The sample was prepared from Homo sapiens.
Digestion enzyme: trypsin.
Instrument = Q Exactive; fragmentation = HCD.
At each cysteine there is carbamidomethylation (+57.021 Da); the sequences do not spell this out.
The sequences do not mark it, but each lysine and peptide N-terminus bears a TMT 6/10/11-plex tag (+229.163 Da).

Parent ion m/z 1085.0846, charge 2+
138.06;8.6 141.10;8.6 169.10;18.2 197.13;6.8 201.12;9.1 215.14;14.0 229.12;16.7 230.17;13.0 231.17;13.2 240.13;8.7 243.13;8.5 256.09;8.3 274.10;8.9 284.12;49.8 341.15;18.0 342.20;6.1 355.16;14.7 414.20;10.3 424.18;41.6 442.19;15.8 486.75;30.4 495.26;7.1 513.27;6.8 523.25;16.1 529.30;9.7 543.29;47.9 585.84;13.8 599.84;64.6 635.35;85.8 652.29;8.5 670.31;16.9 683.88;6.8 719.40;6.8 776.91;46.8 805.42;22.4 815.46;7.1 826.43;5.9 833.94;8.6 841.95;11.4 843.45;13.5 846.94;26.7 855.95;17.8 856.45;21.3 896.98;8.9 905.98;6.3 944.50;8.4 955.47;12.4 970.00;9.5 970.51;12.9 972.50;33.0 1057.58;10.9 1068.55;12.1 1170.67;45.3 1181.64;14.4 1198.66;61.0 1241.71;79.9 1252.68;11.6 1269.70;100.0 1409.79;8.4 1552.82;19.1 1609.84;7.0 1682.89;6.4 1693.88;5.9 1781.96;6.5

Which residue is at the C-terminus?
Valine (V)

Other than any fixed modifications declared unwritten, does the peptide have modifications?
No, nothing to report.

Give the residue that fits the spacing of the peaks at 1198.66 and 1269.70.
That is a gap of 71.04, so it matches alanine (A) (residue mass 71.04).

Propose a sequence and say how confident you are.
AREQEELLAPADGTVELV
Chance of being right: 0.99

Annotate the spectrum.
[(231.17, "y2"), (843.45, "b5"), (972.50, "b6"), (1198.66, "b8"), (1269.70, "b9"), (635.35, "b9^2"), (683.88, "b10^2"), (719.40, "b11^2"), (1552.82, "b12"), (776.91, "b12^2"), (1609.84, "b13"), (805.42, "b13^2"), (855.95, "b14^2"), (970.00, "b16^2"), (342.20, "y3-18"), (826.43, "b5-17"), (955.47, "b6-17"), (1068.55, "b7-17"), (1181.64, "b8-17"), (1252.68, "b9-17"), (846.94, "b14-18^2"), (896.98, "b15-17^2"), (815.46, "a5"), (944.50, "a6"), (1170.67, "a8"), (1241.71, "a9"), (141.10, "AP-28 internal"), (169.10, "AP internal"), (201.12, "TV internal"), (215.14, "EL-28 internal"), (229.12, "VE internal"), (240.13, "APA internal"), (243.13, "EL internal"), (256.09, "DGT-18 internal"), (274.10, "DGT internal"), (284.12, "PAD internal"), (341.15, "PADG internal"), (355.16, "APAD internal"), (442.19, "PADGT internal"), (230.17, "tag ion"), (856.45, "b14^2 isotope"), (970.51, "b16^2 isotope")]

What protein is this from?
Thymidine phosphorylase (TYMP, P19971), residues 375 to 392.

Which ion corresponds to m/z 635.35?
You are looking at b9^2 at m/z 635.35, which corresponds to the first 9 residues (AREQEELLA), charge 2+.